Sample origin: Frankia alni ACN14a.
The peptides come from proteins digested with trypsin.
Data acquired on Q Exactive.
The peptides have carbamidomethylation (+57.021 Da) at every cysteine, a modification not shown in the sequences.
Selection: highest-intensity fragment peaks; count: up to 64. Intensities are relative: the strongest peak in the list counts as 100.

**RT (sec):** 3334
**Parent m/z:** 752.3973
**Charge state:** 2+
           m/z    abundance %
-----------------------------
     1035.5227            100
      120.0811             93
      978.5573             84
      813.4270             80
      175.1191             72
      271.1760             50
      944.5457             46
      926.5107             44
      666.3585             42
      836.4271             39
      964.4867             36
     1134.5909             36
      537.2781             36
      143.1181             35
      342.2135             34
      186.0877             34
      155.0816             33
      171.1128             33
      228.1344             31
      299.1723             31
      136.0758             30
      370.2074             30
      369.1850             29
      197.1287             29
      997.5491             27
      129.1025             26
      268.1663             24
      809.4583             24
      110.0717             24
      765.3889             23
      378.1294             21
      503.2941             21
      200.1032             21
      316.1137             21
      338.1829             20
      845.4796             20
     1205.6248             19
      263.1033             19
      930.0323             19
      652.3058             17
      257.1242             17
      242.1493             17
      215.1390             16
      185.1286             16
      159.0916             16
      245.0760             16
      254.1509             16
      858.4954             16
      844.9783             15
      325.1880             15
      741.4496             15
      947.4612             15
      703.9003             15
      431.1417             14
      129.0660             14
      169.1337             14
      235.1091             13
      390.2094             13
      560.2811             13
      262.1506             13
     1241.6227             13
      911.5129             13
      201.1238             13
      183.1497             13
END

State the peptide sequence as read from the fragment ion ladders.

Taking the precursor at m/z 752.3973 with its charge of 2+, we get a neutral mass of 1502.780 Da.

y series (read from the C-terminus; start 19.018, water plus a proton):
y1 175.1191: +156.1013 = R
y2 338.1829: +163.0638 = Y
y? 537.2781: +199.0952 = a gap (could be A + Q, in either order)
y? 652.3058: +115.0277 = D
y? 765.3889: +113.0831 = L/I
y? 836.4271: +71.0382 = A
y? 964.4867: +128.0596 = Q
y? 1035.5227: +71.0360 = A
y? 1134.5909: +99.0682 = V
y? 1205.6248: +71.0339 = A
Delta mass, final y ion to intact peptide (MH+): 298.16 = unidentified residues

The b series goes from the N-terminus, and its starting value is a proton (1.007):
b2 171.1128: +170.1055 = a gap (could be A + V, or G + L/I, in either order)
b3 228.1344: +57.0216 = G
b4 299.1723: +71.0379 = A
b5 370.2074: +71.0351 = A

Putting the steps together: {170.1055}GAAVAQALD{199.0952}YR. This is not a full sequence. Mass does not tell L from I, so L stands for either.

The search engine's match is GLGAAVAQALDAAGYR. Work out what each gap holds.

170.1055 Da is GL, whose residues add up to 170.106.
199.0952 Da is AAG, whose residues add up to 199.096.
The whole peptide comes to 1502.784 Da, against 1502.780 measured.

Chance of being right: 99%
Matched peaks: 136.0758 imm. Y; 143.1181 a2+; 171.1128 b2+; 175.1191 y1+; 200.1032 GAA internal; 228.1344 b3+; 242.1493 LGA internal; 271.1760 a4+; 299.1723 b4+; 338.1829 y2+; 342.2135 a5+; 370.2074 b5+; 537.2781 y5+; 652.3058 y6+; 765.3889 y7+; 836.4271 y8+; 947.4612 y9-NH3+; 964.4867 y9+; 1035.5227 y10+; 1134.5909 y11+; 1205.6248 y12+